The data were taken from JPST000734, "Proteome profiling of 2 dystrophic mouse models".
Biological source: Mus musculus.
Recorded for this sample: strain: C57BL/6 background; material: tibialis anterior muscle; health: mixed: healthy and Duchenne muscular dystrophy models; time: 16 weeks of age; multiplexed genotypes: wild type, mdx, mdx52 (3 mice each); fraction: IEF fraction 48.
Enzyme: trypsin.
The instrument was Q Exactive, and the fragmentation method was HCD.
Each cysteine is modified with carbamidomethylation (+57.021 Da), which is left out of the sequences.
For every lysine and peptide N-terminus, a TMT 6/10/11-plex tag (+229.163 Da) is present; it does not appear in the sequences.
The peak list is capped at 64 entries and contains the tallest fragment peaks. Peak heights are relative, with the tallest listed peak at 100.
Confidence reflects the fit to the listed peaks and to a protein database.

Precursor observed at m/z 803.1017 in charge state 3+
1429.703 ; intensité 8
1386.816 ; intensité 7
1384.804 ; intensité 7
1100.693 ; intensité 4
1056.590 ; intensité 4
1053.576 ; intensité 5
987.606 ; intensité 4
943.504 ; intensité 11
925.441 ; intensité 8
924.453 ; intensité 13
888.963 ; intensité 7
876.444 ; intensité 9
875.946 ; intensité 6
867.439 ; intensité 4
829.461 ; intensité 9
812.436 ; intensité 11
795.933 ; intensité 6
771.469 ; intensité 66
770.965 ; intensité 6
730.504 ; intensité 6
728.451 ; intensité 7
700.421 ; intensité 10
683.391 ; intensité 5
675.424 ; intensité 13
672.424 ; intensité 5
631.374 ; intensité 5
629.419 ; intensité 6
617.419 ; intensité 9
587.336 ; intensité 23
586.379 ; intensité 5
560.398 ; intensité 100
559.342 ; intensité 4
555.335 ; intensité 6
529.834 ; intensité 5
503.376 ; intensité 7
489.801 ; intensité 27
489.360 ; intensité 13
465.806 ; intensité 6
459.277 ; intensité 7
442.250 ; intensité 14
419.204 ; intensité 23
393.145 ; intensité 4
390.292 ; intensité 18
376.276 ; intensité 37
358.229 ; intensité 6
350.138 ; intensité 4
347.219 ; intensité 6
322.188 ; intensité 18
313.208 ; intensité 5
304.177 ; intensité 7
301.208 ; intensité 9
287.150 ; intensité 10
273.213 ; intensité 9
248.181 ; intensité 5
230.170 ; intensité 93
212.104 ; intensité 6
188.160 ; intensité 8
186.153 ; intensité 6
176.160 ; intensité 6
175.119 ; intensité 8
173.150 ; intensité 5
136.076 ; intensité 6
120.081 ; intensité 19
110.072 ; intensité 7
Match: not identified
Precursor neutral mass: 2406.283 Da